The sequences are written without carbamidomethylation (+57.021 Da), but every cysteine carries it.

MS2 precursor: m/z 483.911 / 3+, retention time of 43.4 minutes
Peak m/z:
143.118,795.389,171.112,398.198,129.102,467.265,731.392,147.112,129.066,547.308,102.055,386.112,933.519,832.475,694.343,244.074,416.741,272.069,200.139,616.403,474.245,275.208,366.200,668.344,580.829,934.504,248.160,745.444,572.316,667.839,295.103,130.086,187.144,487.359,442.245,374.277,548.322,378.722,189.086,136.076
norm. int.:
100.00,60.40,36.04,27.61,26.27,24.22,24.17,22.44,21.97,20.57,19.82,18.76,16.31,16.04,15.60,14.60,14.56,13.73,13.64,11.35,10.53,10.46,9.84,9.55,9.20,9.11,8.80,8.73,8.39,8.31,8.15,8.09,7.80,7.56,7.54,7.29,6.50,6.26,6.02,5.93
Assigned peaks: 147.112 (y1); 275.208 (y2); 374.277 (y3); 487.359 (y4); 616.403 (y5); 745.444 (y6); 832.475 (y7); 416.741 (y7(2+)); 933.519 (y8); 467.265 (y8(2+)); 580.829 (y10(2+)); 129.102 (y1-H2O); 130.086 (y1-NH3); 572.316 (y10-NH3(2+)); 272.069 (b2-H2O); 386.112 (b3-H2O); 102.055 (a1)
Suggested sequence: ECNLTSEEIVKK
Confidence: confident
Modifications: only the fixed ones
Elemental formula: C60H104N16O23S
Share of listed intensity explained: 36%
Cleavages seen: 9 of 11
Neutral mass: 1448.711 Da

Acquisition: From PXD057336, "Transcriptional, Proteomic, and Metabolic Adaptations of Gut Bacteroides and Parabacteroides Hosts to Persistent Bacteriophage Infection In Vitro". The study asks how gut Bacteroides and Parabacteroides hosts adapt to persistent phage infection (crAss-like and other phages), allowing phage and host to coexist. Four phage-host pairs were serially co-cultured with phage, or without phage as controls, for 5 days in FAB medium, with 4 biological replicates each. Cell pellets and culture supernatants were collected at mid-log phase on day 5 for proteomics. Peptides were generated by digestion with trypsin. Data were collected with HCD fragmentation on Orbitrap Exploris 480.